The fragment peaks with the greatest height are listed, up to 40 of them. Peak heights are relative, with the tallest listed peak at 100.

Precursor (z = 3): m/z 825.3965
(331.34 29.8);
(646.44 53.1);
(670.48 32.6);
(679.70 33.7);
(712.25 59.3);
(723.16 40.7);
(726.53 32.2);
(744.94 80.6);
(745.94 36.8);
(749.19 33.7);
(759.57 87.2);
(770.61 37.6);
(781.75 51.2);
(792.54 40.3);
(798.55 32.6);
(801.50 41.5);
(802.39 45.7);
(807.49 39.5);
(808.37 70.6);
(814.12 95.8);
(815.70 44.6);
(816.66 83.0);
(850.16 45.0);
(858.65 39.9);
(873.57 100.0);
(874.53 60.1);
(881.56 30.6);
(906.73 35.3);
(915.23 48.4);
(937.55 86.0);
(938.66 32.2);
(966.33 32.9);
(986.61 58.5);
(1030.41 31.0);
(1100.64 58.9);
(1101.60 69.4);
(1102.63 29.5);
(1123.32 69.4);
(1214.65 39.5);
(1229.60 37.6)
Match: MPPDHTFGFSQQDINLDSIGVR [very strong]
Mods: none
Formula: C108H164N30O35S
Mass error: -0.8 ppm
Matched intensity: 40%
Bonds covered: 9 of 21
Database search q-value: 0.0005
Neutral mass: 2473.168 Da
Annotation:
(331.34 29.8) = y3+;
(646.44 53.1) = y6+;
(670.48 32.6) = ?;
(679.70 33.7) = y12++;
(712.25 59.3) = ?;
(723.16 40.7) = y13++;
(726.53 32.2) = ?;
(744.94 80.6) = b13++;
(745.94 36.8) = ?;
(749.19 33.7) = ?;
(759.57 87.2) = y7+;
(770.61 37.6) = ?;
(781.75 51.2) = ?;
(792.54 40.3) = ?;
(798.55 32.6) = ?;
(801.50 41.5) = b14++;
(802.39 45.7) = ?;
(807.49 39.5) = ?;
(808.37 70.6) = ?;
(814.12 95.8) = ?;
(815.70 44.6) = ?;
(816.66 83.0) = ?;
(850.16 45.0) = ?;
(858.65 39.9) = b15++;
(873.57 100.0) = y8+;
(874.53 60.1) = y8+ 13C;
(881.56 30.6) = ?;
(906.73 35.3) = ?;
(915.23 48.4) = b16++;
(937.55 86.0) = ?;
(938.66 32.2) = ?;
(966.33 32.9) = ?;
(986.61 58.5) = y9+;
(1030.41 31.0) = ?;
(1100.64 58.9) = ?;
(1101.60 69.4) = y10+;
(1102.63 29.5) = y10+ 13C;
(1123.32 69.4) = ?;
(1214.65 39.5) = ?;
(1229.60 37.6) = y11+

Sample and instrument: The study's record names Bathymodiolus thermophilus and Bathymodiolus azoricus. Experimental condition: material: gill tissue. Digest: trypsin. Fragment tolerance: 0.5 m/z.